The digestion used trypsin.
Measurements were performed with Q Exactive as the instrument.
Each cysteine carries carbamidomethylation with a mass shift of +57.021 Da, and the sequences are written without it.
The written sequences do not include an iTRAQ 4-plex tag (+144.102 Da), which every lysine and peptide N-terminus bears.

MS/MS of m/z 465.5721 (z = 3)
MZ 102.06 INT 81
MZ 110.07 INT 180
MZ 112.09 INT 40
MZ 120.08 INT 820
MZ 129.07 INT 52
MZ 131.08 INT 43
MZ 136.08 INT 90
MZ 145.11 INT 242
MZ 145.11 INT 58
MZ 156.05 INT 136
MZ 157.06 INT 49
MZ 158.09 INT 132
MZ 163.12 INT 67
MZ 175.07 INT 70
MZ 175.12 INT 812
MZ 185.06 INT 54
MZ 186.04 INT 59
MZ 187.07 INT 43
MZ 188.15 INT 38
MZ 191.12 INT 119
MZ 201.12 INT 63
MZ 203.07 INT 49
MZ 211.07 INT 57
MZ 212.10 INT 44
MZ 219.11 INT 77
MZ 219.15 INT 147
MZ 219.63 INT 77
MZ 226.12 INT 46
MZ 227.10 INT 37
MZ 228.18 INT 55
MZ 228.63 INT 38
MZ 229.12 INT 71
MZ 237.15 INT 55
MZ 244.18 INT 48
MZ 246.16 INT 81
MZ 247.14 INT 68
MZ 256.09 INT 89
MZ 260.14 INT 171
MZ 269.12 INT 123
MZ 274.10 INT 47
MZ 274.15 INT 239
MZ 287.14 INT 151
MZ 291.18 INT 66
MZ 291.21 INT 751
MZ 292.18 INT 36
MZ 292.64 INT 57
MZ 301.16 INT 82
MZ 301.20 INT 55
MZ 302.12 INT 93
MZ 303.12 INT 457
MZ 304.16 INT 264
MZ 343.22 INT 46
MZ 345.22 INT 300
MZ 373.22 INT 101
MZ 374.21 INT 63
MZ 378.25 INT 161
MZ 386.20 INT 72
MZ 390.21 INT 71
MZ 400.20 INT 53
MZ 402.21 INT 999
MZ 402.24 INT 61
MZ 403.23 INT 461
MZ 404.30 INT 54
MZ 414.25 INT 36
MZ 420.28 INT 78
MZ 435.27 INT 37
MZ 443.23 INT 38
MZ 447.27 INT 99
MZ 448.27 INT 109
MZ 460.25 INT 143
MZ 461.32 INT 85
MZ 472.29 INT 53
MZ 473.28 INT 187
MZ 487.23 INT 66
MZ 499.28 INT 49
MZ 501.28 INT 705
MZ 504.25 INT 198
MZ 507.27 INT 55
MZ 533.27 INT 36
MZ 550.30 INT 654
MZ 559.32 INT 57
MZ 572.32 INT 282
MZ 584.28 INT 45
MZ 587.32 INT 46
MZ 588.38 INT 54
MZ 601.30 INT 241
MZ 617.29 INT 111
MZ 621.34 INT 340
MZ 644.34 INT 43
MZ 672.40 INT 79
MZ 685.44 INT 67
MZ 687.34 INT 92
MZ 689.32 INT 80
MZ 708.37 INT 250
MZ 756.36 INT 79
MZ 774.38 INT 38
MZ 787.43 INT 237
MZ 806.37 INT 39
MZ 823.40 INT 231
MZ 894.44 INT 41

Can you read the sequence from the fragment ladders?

Precursor m/z 465.5721 at 3+ works out to 1393.694 Da neutral mass.

y series, read from the C-terminus, beginning at water plus a proton (19.018):
y1 175.12: +156.10 = R
y2 304.16: +129.04 = E
y3 403.23: +99.07 = V
y4 550.30: +147.07 = F
y5 621.34: +71.04 = A
y6 708.37: +87.03 = S
y7 823.40: +115.03 = possibly D
y8 894.44: +71.04 = A
Last y -> MH+ (whole peptide): 500.26 = a gap, not read here

b ions read from the N-terminal end; the starting point is a proton (1.007):
b1 274.15: +273.14 = E with the terminal +144.10
b2 402.21: +128.06 = Q
b3 501.28: +99.07 = V
b4 572.32: +71.04 = A
b5 687.34: +115.02 = possibly D
b6 774.38: +87.04 = S

Putting the steps together: EQVA{115.02}SAFVER. This is not a full sequence.

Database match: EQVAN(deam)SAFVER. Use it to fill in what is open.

Gap 115.02 -> N(deam) (115.027)
Total: 1393.696 Da calculated, 1393.694 Da from the precursor.

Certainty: 99%
Labelled peaks:
| m/z | ion |
|---|---|
| 402.21 | b2 |
| 120.08 | imm. F |
| 175.12 | y1 |
| 501.28 | b3 |
| 550.30 | y4 |
| 403.23 | y3 |
| 621.34 | y5 |
| 572.32 | b4 |
| 304.16 | y2 |
| 708.37 | y6 |
| 145.11 | whole tag |
| 274.15 | b1 |
| 823.40 | y7 |
| 473.28 | a3 |
| 287.14 | y2-NH3 |
| 219.15 | internal FV-CO |
| 158.09 | y1-NH3 |
| 191.12 | internal AF-CO |
| 687.34 | b5 |
| 256.09 | internal AN(deam)S-H2O |
| 102.06 | imm. E |
| 246.16 | a1 |
| 756.36 | b6-H2O |
| 219.11 | internal AF |
| 386.20 | y3-NH3 |
| 229.12 | internal VE |
| 175.07 | internal N(deam)S-CO |
| 247.14 | internal FV |
| 374.21 | a2 |
| 201.12 | internal VE-CO |
| 185.06 | internal N(deam)S-H2O |
| 203.07 | internal N(deam)S |
| 274.10 | internal AN(deam)S |
| 187.07 | internal AN(deam) |
| 894.44 | y8 |
| 112.09 | imm. R-NH3 |
| 806.37 | y7-NH3 |
| 774.38 | b6 |
| 533.27 | y4-NH3 |